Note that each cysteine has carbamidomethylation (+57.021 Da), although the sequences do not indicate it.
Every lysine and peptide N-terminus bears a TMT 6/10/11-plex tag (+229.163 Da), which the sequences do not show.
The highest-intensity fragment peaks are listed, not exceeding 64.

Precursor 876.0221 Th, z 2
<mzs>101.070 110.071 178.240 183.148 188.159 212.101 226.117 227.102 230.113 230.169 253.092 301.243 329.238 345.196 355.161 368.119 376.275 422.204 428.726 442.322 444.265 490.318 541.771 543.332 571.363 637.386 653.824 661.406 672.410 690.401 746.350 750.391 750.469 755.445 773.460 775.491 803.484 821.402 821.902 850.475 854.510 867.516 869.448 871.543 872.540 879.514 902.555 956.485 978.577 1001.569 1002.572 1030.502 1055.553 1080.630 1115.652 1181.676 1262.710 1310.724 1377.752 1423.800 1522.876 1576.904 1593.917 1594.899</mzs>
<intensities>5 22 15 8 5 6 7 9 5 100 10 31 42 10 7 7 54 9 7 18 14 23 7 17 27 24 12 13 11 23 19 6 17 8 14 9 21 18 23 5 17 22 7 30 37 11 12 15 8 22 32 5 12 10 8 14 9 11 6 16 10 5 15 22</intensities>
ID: VLETTVEIFNK - 99%
Chemical formula: C75[13C]8H137N15[15N]2O23 | Error: +0.8 ppm | Explained intensity: 41% | Precursor neutral mass: 1750.030 Da
Matched peaks: tag ion at 230.169; a1 at 301.243; b1 at 329.238; y1 at 376.275; b2 at 442.322; y2 at 490.318; b3 at 571.363; y3 at 637.386; b4 at 672.410; y4 at 750.469; b5-H2O at 755.445; b5 at 773.460; b6-H2O at 854.510; y5 at 879.514; y6 at 978.577; b7 at 1001.569
Likely interfering peptide: DVVFIVGEGEDHDIPIGIDK (3+), giving b2 at 444.265; b3 at 543.332; y4 at 661.406; b4 at 690.401; b5 at 803.484; y6 at 871.543; b6 at 902.555

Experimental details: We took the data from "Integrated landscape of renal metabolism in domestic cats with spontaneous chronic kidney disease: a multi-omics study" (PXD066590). This one is from Felis catus. Sample conditions: material: kidney cortex. The digestion used trypsin. Instrument = Orbitrap Fusion Lumos.